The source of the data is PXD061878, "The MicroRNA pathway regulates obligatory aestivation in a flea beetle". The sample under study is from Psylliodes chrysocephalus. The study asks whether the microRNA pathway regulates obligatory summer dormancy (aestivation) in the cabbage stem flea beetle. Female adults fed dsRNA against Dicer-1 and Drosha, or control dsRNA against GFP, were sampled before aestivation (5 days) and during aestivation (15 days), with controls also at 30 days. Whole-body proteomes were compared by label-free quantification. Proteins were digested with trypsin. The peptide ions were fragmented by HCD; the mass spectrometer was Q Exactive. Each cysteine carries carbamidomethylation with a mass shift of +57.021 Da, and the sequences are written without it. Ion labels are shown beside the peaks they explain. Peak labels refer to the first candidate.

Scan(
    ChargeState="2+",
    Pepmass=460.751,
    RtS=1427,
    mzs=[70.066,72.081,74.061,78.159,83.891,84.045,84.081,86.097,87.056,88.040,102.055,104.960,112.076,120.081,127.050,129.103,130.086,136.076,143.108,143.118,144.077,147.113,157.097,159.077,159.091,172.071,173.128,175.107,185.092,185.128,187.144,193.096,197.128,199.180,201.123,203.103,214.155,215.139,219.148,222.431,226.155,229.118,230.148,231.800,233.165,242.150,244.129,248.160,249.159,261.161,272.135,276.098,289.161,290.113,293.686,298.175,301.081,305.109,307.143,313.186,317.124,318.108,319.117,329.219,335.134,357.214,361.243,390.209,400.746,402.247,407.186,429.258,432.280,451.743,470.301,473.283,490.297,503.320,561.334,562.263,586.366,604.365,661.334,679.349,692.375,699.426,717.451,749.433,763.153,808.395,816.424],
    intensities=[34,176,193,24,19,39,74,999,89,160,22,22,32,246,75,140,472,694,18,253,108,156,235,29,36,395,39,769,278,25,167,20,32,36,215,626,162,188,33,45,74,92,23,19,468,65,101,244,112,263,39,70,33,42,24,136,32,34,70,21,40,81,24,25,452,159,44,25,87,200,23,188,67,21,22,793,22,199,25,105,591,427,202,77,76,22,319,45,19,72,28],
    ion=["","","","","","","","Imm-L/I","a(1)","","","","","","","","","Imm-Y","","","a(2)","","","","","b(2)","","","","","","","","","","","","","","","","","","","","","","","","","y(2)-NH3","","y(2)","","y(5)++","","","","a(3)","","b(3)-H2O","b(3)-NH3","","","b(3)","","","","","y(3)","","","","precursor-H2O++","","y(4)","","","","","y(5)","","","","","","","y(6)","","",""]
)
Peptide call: NGYIALNR
Match probability: 0.65
Competing matches: NGYIAINR (prob. 0.35)
Measured neutral mass: 919.487 Da